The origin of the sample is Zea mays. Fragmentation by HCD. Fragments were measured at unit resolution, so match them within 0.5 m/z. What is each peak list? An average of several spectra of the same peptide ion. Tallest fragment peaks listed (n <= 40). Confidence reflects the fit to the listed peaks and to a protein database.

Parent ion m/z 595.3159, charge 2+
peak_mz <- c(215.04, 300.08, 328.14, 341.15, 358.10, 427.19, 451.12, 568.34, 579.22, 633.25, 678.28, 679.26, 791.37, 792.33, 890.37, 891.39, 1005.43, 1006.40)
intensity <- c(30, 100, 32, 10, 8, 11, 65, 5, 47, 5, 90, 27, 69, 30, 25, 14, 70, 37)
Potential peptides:
1. AIDVLVQSC(cam)GK | 99%
Formula: C50H88N14O17S
Monoisotopic mass: 1188.6173 Da
Matched intensity: 85%
Residues the ladder does not order: A1-I2, S8-K11
Assignments:
mz,ion
451.12,y4
579.22,y5
678.28,y6
791.37,y7
890.37,y8
1005.43,y9
300.08,b3
679.26,y6 13C
792.33,y7 13C
891.39,y8 13C
1006.40,y9 13C